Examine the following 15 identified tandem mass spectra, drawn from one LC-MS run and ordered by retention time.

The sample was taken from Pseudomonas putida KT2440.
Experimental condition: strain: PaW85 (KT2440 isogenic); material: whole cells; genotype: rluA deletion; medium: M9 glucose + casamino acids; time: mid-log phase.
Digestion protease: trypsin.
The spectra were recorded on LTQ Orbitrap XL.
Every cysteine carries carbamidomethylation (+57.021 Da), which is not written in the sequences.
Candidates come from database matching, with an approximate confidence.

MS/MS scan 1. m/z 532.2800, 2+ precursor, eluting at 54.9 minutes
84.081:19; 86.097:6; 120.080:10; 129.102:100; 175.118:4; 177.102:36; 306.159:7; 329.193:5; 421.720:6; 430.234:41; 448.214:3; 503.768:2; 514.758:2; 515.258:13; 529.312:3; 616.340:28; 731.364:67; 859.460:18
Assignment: GFKDSSLGPR - high
Monoisotopic mass: 1062.5458 Da; Explained intensity: 67%; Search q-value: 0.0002; Measured neutral mass: 1062.545 Da
Fragment annotation: 84.081 [immonium K-NH3], 86.097 [immonium L/I], 120.080 [immonium F], 175.118 [y1], 177.102 [a2], 329.193 [y3], 421.720 [y8-NH3^2+], 430.234 [y8^2+], 448.214 [b4], 503.768 [y9^2+], 529.312 [y5], 616.340 [y6], 731.364 [y7], 859.460 [y8]

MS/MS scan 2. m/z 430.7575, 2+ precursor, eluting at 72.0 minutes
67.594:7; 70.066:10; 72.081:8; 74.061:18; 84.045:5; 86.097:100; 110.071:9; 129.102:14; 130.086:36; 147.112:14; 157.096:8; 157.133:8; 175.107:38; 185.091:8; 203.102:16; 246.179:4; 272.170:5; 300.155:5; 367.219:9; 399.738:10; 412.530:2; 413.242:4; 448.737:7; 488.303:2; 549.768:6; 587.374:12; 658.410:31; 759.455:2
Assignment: TTAVELVK - high
Monoisotopic mass: 859.5015 Da; Explained intensity: 79%; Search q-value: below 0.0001; Protein's organism: Pseudomonas putida; Measured neutral mass: 859.500 Da
Fragment annotation: 72.081 [immonium V], 74.061 [a1], 84.045 [immonium E-H2O], 86.097 [immonium L/I], 129.102 [y1-H2O], 130.086 [y1-NH3], 147.112 [y1], 175.107 [a2], 185.091 [b2-H2O], 203.102 [b2], 246.179 [y2], 300.155 [internal AVE], 488.303 [y4], 587.374 [y5], 658.410 [y6], 759.455 [y7]

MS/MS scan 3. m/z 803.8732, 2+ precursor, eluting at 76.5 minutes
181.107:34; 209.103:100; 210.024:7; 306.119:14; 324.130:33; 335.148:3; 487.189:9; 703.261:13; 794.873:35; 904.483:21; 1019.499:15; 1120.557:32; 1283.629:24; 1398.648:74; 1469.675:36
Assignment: HADYTDVSLTQNSR - fairly high
Monoisotopic mass: 1605.7383 Da; Explained intensity: 98%; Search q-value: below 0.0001; Protein's organism: Pseudomonas putida; Measured neutral mass: 1605.732 Da
Fragment annotation: 181.107 [a2], 209.103 [b2], 306.119 [b3-H2O], 324.130 [b3], 487.189 [b4], 703.261 [b6], 794.873 [precursor-H2O^2+], 904.483 [y8], 1019.499 [y9], 1120.557 [y10], 1283.629 [y11], 1398.648 [y12], 1469.675 [y13]

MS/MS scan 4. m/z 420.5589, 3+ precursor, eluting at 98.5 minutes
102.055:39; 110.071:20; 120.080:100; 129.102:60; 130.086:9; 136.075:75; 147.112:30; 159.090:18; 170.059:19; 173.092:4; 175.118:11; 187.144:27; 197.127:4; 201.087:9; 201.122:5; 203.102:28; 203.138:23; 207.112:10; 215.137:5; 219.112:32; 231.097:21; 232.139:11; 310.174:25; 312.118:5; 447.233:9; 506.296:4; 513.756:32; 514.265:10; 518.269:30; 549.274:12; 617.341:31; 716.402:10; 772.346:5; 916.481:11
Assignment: LTEAEVVAHYK - high
Monoisotopic mass: 1258.6558 Da; Explained intensity: 53%; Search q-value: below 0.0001; Protein's organism: Pseudomonas putida; Measured neutral mass: 1258.655 Da
Fragment annotation: 102.055 [immonium E], 110.071 [immonium H], 129.102 [y1-H2O], 130.086 [y1-NH3], 136.075 [immonium Y], 147.112 [y1], 187.144 [a2], 197.127 [b2-H2O], 215.137 [b2], 310.174 [y2], 447.233 [y3], 514.265 [y9-H2O^2+], 518.269 [y4], 617.341 [y5], 716.402 [y6], 916.481 [y8]

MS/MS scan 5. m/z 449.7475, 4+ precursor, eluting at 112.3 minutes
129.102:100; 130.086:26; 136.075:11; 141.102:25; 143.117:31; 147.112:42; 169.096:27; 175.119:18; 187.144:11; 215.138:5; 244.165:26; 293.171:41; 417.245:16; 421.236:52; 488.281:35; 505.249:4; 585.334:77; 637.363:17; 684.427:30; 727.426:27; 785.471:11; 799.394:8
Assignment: VKPFLQNDTPAPAIER - fairly high
Monoisotopic mass: 1794.9628 Da; Explained intensity: 29%; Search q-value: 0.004; Protein's organism: Pseudomonas putida; Measured neutral mass: 1794.961 Da
Fragment annotation: 175.119 [y1], 293.171 [y5^2+], 417.245 [y3], 488.281 [y4], 585.334 [y5]

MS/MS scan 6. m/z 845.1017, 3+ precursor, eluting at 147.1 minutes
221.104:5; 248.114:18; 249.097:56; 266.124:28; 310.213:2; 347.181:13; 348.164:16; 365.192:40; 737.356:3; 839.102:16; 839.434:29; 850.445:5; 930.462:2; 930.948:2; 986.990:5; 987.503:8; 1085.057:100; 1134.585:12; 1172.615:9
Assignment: QHVPVLVNEDMVGHKLGEFAGTR - fairly high
Monoisotopic mass: 2532.2907 Da; Explained intensity: 96%; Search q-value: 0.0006; Protein's organism: Pseudomonas putida; Measured neutral mass: 2532.283 Da
Fragment annotation: 248.114 [b2-H2O], 249.097 [b2-NH3], 266.124 [b2], 310.213 [internal PVL], 347.181 [b3-H2O], 348.164 [b3-NH3], 365.192 [b3], 737.356 [y7], 839.102 [precursor-H2O^3+], 839.434 [precursor-NH3^3+], 850.445 [y8], 930.462 [y17^2+], 986.990 [y18^2+], 1085.057 [y20^2+], 1134.585 [y21^2+], 1172.615 [y11]

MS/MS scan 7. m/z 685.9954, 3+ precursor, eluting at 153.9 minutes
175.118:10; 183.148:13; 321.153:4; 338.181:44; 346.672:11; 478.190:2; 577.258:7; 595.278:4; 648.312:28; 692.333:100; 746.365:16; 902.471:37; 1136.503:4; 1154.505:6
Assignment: AGGYEVFGTGSQPLPAADYR - fairly high
Monoisotopic mass: 2054.9698 Da; Explained intensity: 80%; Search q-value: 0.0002; Protein's organism: Pseudomonas putida; Measured neutral mass: 2054.964 Da
Fragment annotation: 175.118 [y1], 321.153 [y2-NH3], 338.181 [y2], 346.672 [y6^2+], 478.190 [b5], 577.258 [b6], 595.278 [y5], 692.333 [y6], 902.471 [y8], 1136.503 [b12-H2O], 1154.505 [b12]

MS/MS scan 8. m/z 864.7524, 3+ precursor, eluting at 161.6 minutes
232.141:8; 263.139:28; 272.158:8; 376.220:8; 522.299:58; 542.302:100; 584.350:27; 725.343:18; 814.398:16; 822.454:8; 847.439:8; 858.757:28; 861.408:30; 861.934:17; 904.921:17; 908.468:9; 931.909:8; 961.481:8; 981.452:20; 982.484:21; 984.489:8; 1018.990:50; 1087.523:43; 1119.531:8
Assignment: VATFHDLSPFTWAHCHTPQIAR - fairly high
Monoisotopic mass: 2591.2492 Da; Explained intensity: 45%; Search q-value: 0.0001; Protein's organism: Pseudomonas putida; Measured neutral mass: 2591.235 Da
Fragment annotation: 272.158 [b3], 584.350 [y5], 822.454 [y7], 858.757 [precursor-H2O^3+], 861.408 [y14^2+], 904.921 [y15^2+], 961.481 [y16^2+], 982.484 [y8], 1018.990 [y17^2+], 1087.523 [y18^2+], 1119.531 [y9]

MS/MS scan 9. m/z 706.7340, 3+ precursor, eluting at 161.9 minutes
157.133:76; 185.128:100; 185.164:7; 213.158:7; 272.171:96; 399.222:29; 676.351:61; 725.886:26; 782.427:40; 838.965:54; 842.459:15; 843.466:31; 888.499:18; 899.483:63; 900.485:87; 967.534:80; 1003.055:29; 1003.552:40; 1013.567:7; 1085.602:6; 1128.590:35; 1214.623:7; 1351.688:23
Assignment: LAGTVLLVHETLDQVKEPR - high
Monoisotopic mass: 2117.1845 Da; Explained intensity: 72%; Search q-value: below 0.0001; Protein's organism: Pseudomonas putida; Measured neutral mass: 2117.180 Da
Fragment annotation: 157.133 [a2], 185.128 [b2], 185.164 [internal VL-CO], 213.158 [internal VL], 272.171 [y2], 676.351 [y11^2+], 725.886 [y12^2+], 782.427 [y13^2+], 838.965 [y14^2+], 888.499 [y15^2+], 967.534 [y17^2+], 1003.055 [y18^2+], 1003.552 [y18^2+ isotope], 1085.602 [y9], 1214.623 [y10], 1351.688 [y11]

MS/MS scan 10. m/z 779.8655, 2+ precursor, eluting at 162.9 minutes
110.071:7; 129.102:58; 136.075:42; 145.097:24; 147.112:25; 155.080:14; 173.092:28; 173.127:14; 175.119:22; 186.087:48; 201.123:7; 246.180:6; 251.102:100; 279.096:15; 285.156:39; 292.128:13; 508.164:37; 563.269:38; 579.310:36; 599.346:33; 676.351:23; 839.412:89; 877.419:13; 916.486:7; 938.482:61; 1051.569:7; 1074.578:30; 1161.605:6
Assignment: DYNDLVYLTADEK - high
Monoisotopic mass: 1557.7199 Da; Explained intensity: 67%; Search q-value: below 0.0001; Protein's organism: Pseudomonas putida; Measured neutral mass: 1557.716 Da
Fragment annotation: 129.102 [y1-H2O], 136.075 [immonium Y], 145.097 [internal TA-CO], 147.112 [y1], 155.080 [internal TA-H2O], 173.092 [internal TA], 251.102 [a2], 279.096 [b2], 508.164 [b4], 563.269 [y5], 676.351 [y6], 839.412 [y7], 938.482 [y8], 1051.569 [y9]
Likely also present: GQVLSPLDGIPYTAK, charge 2, m/z 779.93; its peaks: 186.087 [b2], 285.156 [b3], 579.310 [y5], 1074.578 [y10], 1161.605 [y11]

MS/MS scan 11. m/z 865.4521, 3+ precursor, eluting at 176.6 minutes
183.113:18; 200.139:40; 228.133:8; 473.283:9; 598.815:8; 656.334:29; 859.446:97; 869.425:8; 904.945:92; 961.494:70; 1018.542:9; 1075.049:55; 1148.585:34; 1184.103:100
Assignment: QVAFNLLAQVGAADEQGHTALERR - fairly high
Monoisotopic mass: 2593.3361 Da; Explained intensity: 94%; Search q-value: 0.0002; Measured neutral mass: 2593.334 Da
Fragment annotation: 200.139 [a2], 228.133 [b2], 598.815 [y10^2+], 656.334 [b6-NH3], 859.446 [precursor-H2O^3+], 869.425 [y16^2+], 904.945 [y17^2+], 961.494 [y18^2+], 1075.049 [y20^2+], 1148.585 [y21^2+], 1184.103 [y22^2+]

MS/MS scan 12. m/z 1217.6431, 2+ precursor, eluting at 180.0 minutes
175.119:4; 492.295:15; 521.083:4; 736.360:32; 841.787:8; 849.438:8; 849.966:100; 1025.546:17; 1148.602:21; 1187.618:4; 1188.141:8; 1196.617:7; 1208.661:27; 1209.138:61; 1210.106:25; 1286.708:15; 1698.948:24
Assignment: AAIEVHDIGLEPVRNAAGELGFR - fairly high
Monoisotopic mass: 2433.2765 Da; Explained intensity: 85%; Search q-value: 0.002; Protein's organism: Pseudomonas putida; Measured neutral mass: 2433.272 Da
Fragment annotation: 175.119 [y1], 492.295 [y4], 736.360 [b7], 849.438 [b8], 849.966 [y16^2+], 1025.546 [y19^2+], 1148.602 [b11], 1208.661 [precursor-H2O^2+], 1209.138 [precursor-NH3^2+], 1286.708 [y12], 1698.948 [y16]

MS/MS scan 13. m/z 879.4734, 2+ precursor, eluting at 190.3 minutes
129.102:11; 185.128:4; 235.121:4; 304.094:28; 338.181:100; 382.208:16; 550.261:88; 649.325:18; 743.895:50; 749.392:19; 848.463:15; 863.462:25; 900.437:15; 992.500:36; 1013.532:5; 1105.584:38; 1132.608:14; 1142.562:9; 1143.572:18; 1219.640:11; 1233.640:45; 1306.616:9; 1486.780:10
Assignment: ALSPGVQLETLVPDYR - high
Monoisotopic mass: 1756.9359 Da; Explained intensity: 73%; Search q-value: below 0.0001; Protein's organism: Pseudomonas putida; Measured neutral mass: 1756.932 Da
Fragment annotation: 185.128 [b2], 338.181 [y2], 382.208 [internal PGVQ], 550.261 [y4], 649.325 [y5], 743.895 [y13^2+], 863.462 [y7], 992.500 [y8], 1105.584 [y9], 1233.640 [y10], 1486.780 [y13]

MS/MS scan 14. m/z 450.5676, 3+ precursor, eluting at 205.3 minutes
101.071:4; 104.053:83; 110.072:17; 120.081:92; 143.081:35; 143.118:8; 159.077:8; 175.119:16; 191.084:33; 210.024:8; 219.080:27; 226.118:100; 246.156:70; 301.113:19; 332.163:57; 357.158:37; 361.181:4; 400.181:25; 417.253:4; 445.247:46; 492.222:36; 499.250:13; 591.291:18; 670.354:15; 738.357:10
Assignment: DANVVIFVMDAR - high
Monoisotopic mass: 1348.6809 Da; Explained intensity: 50%; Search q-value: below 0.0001; Protein's organism: Pseudomonas putida; Measured neutral mass: 1348.681 Da
Fragment annotation: 104.053 [immonium M], 120.081 [immonium F], 159.077 [a2], 175.119 [y1], 246.156 [y2], 301.113 [b3], 361.181 [y3], 400.181 [b4], 492.222 [y4], 499.250 [b5], 591.291 [y5], 738.357 [y6]

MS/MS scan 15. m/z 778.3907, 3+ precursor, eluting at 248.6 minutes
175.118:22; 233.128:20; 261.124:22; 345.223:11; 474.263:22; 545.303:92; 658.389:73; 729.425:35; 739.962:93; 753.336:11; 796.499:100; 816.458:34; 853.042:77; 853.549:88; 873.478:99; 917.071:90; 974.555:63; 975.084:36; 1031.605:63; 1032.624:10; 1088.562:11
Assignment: TSPYFFNAGLFNTGSALAELGR - fairly high
Monoisotopic mass: 2332.1488 Da; Explained intensity: 37%; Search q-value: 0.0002; Protein's organism: Pseudomonas putida; Measured neutral mass: 2332.150 Da
Fragment annotation: 175.118 [y1], 345.223 [y3], 474.263 [y4], 545.303 [y5], 658.389 [y6], 729.425 [y7], 816.458 [y8], 873.478 [y9], 1088.562 [y11]